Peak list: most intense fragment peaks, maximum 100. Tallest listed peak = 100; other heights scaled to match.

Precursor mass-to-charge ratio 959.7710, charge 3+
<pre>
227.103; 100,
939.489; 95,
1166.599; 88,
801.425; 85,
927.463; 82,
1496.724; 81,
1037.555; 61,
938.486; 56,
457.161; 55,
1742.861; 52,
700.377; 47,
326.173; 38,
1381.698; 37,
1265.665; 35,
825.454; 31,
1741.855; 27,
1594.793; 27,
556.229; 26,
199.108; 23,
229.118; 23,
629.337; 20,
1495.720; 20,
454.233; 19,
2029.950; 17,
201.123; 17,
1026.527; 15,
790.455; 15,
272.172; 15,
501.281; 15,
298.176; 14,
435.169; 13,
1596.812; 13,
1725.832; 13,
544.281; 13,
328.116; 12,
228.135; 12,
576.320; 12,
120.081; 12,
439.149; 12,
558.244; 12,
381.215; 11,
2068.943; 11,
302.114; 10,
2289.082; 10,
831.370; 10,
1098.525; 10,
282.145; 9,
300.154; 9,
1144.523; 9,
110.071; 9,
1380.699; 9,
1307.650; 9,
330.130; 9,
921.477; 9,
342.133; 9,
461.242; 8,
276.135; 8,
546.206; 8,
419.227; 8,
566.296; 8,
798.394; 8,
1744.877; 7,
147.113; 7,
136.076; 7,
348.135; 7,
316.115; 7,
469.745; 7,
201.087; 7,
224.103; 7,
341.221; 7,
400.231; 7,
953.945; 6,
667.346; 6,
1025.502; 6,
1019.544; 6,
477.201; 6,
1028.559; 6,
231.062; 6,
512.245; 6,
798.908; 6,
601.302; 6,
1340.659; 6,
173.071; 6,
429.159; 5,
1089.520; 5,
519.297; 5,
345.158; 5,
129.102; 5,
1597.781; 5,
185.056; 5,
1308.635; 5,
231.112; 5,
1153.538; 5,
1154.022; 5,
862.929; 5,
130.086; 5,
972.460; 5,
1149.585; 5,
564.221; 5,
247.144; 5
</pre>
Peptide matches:
1. SPIPNYFC(+57.02)NEESMC(+57.02)SFLISGPNWK, moderate, 65%
Identified fragments: F immonium (120.081), y1-H2O (129.102), y1-NH3 (130.086), Y immonium (136.076), y1 (147.113), b3 (298.176), y4 (544.281), y10-NH3++ (566.296), y5 (601.302), y7 (801.425), y11 (1308.635)

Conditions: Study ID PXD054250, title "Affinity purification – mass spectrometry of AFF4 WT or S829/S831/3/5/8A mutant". Conditions of this sample: organism: Homo sapiens; strain: HEK293T; material: cells; treatment: insulin; dose: 100 nM; time: 30 min; extract: anti-FLAG immunoprecipitation. Cleaved with trypsin. The data come from Orbitrap Fusion Lumos. Fragments with a clear isotope pattern were recalculated as singly charged ions.